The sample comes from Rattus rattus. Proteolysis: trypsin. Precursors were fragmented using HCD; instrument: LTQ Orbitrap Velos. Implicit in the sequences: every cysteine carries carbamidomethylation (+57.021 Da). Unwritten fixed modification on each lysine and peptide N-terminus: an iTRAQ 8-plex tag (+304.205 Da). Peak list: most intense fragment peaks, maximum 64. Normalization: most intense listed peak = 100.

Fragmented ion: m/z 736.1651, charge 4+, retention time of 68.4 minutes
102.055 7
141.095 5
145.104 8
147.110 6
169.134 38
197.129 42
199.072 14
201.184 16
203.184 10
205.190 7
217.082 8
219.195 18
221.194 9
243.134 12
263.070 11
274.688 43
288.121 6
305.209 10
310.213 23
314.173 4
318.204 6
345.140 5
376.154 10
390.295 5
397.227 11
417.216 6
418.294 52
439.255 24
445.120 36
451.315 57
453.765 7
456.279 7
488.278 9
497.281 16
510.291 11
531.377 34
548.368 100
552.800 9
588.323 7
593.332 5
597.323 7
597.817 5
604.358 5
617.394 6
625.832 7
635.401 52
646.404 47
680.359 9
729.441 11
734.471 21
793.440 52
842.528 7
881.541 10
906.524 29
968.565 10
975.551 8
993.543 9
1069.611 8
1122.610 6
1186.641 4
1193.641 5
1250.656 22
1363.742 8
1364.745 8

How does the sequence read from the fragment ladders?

The precursor at m/z 736.1651 with charge 4+ has a neutral mass of 2940.631 Da.

Stepping through the y ions from the C-terminus, beginning from water plus a proton (19.018):
y1 451.315: +432.297 = K(+304.21)
y2 548.368: +97.053 = P
y3 635.401: +87.033 = S
y4 734.471: +99.070 = V
y5 881.541: +147.070 = F
y6 968.565: +87.024 = S
y7 1069.611: +101.046 = T
What remains between the final y ion and the whole peptide (MH+)? 1872.03 = an unread stretch

The b ions, taken from the N-terminus, build up from a proton (1.007):
b1 418.294: +417.287 = L/I with the terminal +304.21
b2 531.377: +113.083 = L/I
b3 646.404: +115.027 = D
b4 793.440: +147.036 = M(+15.99)
b5 906.524: +113.084 = L/I
b6 993.543: +87.019 = S
b8 1193.641: +200.098 = a gap consistent with A + E, or L/I + S, or T + V
b9 1250.656: +57.015 = G
b10 1363.742: +113.086 = L/I

Given the precursor mass, the b ion at 1363.742 and the y ion at 1069.611 break bonds that are 509.29 apart: an unread stretch

Putting the steps together: LLDM[Oxidation]LS<gap 200.098>GL<gap 509.29>TSFVSPK. This is not a full sequence. Read L as L or I.

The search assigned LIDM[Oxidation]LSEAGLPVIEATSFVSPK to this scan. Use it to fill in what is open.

The gap of 200.098 is EA, calculated 200.080.
The gap of 509.29 is PVIEA, calculated 509.285.
Whole peptide: calculated 2940.634 Da, measured 2940.631.

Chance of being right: 99%
Peak labels:
imm. E: 102.055
internal-PV-CO: 169.134
internal-PV: 197.129
internal-SE-H2O: 199.072
internal-SE: 217.082
internal-IE: 243.134
internal-DM[Oxidation]: 263.070
y2(2+): 274.688
internal-SEA: 288.121
tag ion: 305.209
internal-LPV: 310.213
internal-IEA: 314.173
y3(2+): 318.204
internal-SEAG: 345.140
internal-IDM[Oxidation]: 376.154
a1: 390.295
b1: 418.294
internal-PVIE: 439.255
y1: 451.315
internal-PVIEA: 510.291
b2: 531.377
y2: 548.368
y3-H2O: 617.394
y3: 635.401
b3: 646.404
b4-CH4SO: 729.441
y4: 734.471
b4: 793.440
b5-CH4SO: 842.528
y5: 881.541
b5: 906.524
y6: 968.565
b6-H2O: 975.551
b6: 993.543
y7: 1069.611
b7: 1122.610
b8: 1193.641
b9: 1250.656
b10: 1363.742
y10-H2O: 1364.745